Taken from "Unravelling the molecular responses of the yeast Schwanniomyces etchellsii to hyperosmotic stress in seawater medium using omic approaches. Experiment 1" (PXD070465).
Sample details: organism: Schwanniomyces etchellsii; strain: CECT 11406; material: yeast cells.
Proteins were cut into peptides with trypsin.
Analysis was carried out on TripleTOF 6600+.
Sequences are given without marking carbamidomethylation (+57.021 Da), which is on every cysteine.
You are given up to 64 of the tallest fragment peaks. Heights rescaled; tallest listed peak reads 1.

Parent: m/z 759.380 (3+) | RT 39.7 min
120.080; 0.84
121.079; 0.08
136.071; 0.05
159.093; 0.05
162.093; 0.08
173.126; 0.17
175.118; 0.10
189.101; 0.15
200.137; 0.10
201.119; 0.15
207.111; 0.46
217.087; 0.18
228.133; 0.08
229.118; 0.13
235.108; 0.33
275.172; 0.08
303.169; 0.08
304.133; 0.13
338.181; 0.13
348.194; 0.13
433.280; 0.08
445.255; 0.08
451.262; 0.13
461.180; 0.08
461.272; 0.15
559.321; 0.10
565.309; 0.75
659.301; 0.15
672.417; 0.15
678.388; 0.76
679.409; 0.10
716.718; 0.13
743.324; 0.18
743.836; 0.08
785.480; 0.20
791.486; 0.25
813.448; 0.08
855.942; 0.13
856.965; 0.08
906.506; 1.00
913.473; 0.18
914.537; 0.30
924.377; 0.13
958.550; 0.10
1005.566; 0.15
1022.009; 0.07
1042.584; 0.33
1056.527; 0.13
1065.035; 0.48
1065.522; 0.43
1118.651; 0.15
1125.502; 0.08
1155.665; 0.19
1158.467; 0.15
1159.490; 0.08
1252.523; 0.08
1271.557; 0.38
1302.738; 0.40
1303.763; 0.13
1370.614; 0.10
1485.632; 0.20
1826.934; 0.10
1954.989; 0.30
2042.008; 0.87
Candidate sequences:
#1 FSSEDSFRSDLVDLLNIYR, toss-up, 50%
#2 FSSEDSFRSDIVDLLNIYR, toss-up, 50%
The sequence fits with Ile and with Leu.
What each peak is (best match):
| m/z | ion |
|---|---|
| 906.506 | y7 |
| 2042.008 | y17 |
| 120.080 | immonium F |
| 678.388 | y5 |
| 565.309 | y4 |
| 1065.035 | y18^2 |
| 207.111 | a2 |
| 1271.557 | b11 |
| 235.108 | b2 |
| 1954.989 | y16 |
| 791.486 | y6 |
| 1485.632 | b13 |
| 913.473 | y15^2 |
| 743.324 | b13^2 |
| 1118.651 | y9 |
| 1158.467 | b10 |
| 1005.566 | y8 |
| 451.262 | y3 |
| 229.118 | internal-DL |
| 304.133 | b3-18 |
| 338.181 | y2 |
| 1056.527 | y18-17^2 |
| 1370.614 | b12 |
| 175.118 | y1 |
| 200.137 | internal-LN-28 |
| 228.133 | internal-LN |